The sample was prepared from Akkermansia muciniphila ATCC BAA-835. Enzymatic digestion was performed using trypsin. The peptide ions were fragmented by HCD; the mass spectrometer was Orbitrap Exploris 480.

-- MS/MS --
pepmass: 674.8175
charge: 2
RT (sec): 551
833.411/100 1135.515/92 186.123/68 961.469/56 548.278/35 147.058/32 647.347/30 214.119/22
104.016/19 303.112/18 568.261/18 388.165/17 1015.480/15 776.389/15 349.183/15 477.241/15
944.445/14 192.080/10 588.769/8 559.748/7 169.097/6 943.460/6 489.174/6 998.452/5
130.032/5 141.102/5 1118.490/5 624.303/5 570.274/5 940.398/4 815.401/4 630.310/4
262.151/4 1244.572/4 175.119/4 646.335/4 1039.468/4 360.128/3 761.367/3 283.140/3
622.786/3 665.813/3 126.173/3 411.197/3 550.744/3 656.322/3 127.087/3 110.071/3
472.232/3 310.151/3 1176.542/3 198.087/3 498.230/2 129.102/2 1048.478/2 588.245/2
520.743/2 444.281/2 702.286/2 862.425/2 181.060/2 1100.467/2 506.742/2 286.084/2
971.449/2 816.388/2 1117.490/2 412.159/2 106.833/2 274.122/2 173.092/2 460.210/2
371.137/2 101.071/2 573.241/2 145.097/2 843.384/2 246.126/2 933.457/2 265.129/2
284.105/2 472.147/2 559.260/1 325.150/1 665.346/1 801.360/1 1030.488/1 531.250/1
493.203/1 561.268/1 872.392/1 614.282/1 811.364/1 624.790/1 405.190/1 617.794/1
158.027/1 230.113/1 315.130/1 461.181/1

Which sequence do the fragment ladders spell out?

The neutral mass of the precursor (m/z 674.8175, 2+) is 1347.620 Da.

y ions: C-terminus first, starting mass water plus a proton (19.018):
y1 175.119: +156.101 = R
y2 262.151: +87.032 = S
y3 349.183: +87.032 = S
y4 477.241: +128.058 = Q
y5 548.278: +71.037 = A
y6 647.347: +99.069 = V
y7 776.389: +129.042 = E
y8 833.411: +57.022 = G
y9 961.469: +128.058 = Q
y ion 1135.515: +174.046 = a gap that fits A + C, or S + S (order open)
From the final y ion to the whole peptide (MH+): 213.11 = a gap that fits G + R, or N + V (order open)

In the b series, reading runs from the N-terminus and begins at a proton (1.007):
b2 214.119: +213.112 = a gap that fits G + R, or N + V (order open)
b ion 388.165: +174.046 = a gap that fits A + C, or S + S (order open)
b ion 573.241: +185.076 = a gap that fits A + N, or G + Q (order open)
b ion 702.286: +129.045 = E
b ion 801.360: +99.074 = V
b ion 872.392: +71.032 = A

Combined: [213.112][174.046]QGEVAQSSR. These steps give only the mass of each gap.

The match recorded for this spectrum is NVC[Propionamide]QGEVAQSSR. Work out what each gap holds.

213.112: NV, 213.111 by calculation
174.046: C[Propionamide], 174.046 by calculation
Peptide mass: 1347.620 Da (calculated).

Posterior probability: 90%
Fragment assignments:
101.071 imm. Q
175.119 y1
186.123 a2
214.119 b2
246.126 internal VC[Propionamide]-CO
262.151 y2
274.122 internal VC[Propionamide]
303.112 internal C[Propionamide]Q
315.130 internal QGE
349.183 y3
371.137 b3-NH3
388.165 b3
460.210 y4-NH3
472.232 y9-H2O^2+
477.241 y4
489.174 internal C[Propionamide]QGE
531.250 y5-NH3
548.278 y5
559.260 y10-H2O^2+
559.748 y10-NH3^2+
568.261 y10^2+
573.241 b5
617.794 y11^2+
647.347 y6
665.813 prec-H2O^2+
702.286 b6
776.389 y7
801.360 b7
815.401 y8-H2O
816.388 y8-NH3
833.411 y8
872.392 b8
943.460 y9-H2O
944.445 y9-NH3
961.469 y9
1118.490 y10-NH3
1135.515 y10